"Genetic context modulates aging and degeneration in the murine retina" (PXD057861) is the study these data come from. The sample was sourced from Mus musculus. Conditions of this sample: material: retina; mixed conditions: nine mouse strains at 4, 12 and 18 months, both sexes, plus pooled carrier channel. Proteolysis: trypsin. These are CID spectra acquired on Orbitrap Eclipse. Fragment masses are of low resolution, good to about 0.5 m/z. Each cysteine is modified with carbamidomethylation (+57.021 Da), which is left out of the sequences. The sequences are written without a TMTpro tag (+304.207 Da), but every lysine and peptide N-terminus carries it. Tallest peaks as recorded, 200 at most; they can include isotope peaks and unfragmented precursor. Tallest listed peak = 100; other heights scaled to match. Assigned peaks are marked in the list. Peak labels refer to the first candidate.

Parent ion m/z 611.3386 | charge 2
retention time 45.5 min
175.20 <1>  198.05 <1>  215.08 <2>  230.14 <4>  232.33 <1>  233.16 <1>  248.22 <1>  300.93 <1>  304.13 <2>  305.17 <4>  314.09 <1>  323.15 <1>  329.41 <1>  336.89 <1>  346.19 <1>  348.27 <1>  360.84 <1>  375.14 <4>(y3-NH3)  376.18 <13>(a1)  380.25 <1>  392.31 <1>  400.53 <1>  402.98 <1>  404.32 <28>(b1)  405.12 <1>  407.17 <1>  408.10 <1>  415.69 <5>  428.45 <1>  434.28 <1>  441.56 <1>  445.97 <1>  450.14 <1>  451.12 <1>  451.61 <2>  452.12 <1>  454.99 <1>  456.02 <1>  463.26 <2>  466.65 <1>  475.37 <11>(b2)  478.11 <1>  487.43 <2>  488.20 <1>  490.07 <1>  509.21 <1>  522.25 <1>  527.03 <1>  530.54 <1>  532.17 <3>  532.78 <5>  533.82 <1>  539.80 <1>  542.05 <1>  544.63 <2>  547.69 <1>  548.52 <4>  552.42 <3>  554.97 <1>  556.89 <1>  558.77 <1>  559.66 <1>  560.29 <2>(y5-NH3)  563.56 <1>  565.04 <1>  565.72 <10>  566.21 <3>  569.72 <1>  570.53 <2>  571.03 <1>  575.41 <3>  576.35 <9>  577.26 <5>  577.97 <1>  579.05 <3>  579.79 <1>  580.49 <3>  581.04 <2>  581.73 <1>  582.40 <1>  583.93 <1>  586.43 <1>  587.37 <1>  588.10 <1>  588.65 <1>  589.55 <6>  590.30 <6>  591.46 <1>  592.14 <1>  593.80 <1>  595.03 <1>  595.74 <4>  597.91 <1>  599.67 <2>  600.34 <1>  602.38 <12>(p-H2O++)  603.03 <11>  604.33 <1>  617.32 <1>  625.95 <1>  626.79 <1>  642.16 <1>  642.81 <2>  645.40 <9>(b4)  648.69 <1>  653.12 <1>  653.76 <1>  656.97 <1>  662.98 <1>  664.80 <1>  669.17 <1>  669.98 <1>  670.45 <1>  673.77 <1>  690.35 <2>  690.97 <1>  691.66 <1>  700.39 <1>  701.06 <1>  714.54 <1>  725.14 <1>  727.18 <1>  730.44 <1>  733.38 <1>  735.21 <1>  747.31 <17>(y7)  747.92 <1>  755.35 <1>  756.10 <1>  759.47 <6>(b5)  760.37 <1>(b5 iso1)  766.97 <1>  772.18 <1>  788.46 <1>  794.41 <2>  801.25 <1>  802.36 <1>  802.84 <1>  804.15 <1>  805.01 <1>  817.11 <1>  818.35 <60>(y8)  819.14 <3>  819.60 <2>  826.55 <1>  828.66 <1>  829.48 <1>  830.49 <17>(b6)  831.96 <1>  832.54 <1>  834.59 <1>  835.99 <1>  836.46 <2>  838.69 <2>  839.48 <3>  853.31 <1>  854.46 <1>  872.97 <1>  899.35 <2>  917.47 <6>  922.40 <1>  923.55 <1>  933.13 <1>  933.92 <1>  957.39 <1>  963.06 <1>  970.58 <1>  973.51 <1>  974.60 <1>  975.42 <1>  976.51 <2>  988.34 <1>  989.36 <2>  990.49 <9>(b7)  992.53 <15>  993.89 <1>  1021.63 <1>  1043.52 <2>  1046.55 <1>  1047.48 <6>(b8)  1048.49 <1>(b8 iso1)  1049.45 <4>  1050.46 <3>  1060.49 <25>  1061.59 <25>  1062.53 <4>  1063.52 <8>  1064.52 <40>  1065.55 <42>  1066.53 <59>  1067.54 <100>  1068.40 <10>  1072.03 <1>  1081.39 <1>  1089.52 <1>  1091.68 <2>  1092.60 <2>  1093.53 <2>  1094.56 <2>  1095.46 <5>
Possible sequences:
- VAGINACGR	firm
Mods: only the fixed ones; Formula: C44[13C]7H89N15[15N]2O15S; Monoisotopic mass: 1220.6620 Da; Precursor mass error: +0.5 ppm; Bond coverage: 7 of 8; Protein match: Host cell factor 1 (Hcfc1, Q61191); Protein positions: 1876-1884; Species: Mus musculus; Stretches of unproven order: G3-I4